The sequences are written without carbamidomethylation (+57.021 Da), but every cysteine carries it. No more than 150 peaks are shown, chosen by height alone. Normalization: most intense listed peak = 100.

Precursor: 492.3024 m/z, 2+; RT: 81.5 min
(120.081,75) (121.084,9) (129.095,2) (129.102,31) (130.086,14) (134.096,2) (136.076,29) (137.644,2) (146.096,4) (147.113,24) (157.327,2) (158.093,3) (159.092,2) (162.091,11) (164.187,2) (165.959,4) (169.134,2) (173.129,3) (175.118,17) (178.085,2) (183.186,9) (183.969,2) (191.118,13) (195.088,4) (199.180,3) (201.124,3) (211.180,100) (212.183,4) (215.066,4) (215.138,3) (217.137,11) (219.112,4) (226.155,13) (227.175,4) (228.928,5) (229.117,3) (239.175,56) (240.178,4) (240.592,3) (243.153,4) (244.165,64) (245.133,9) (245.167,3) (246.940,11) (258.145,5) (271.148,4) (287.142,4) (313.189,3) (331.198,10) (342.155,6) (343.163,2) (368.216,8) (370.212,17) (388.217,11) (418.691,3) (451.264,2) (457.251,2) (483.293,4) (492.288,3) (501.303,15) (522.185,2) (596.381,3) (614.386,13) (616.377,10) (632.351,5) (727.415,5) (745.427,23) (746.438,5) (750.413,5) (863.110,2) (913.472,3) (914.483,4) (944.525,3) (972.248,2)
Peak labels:
y1-H2O: 129.102
y1-NH3: 130.086
y1: 147.113
internal LL-CO: 199.180
a2: 211.180
a2 isotope: 212.183
internal LM-CO: 217.137
y2-H2O: 226.155
internal LL: 227.175
b2: 239.175
b2 isotope: 240.178
y2: 244.165
internal LM: 245.133
y2 isotope: 245.167
internal LGS: 258.145
y3-H2O: 313.189
y3: 331.198
b3: 370.212
y4: 388.217
y5: 501.303
b5: 596.381
y6: 614.386
y7-H2O: 727.415
y7: 745.427
y7 isotope: 746.438
Proposed peptide: (+26)-VLMLLGSPK, 0.85
PTMs: an acetaldehyde adduct on the N-terminus; Theoretical neutral mass: 982.5885 Da; Precursor mass error: +1.7 ppm; Cleavages seen: 7 of 8; Protein's organism: Treponema denticola; Residues the ladder does not order: V1-L2

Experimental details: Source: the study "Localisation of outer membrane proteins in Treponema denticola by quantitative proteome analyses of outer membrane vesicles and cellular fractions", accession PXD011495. Sample origin: Treponema denticola ATCC 35405. Conditions of this sample: strain: ATCC 35405. The peptides come from proteins digested with trypsin. Run on Q Exactive.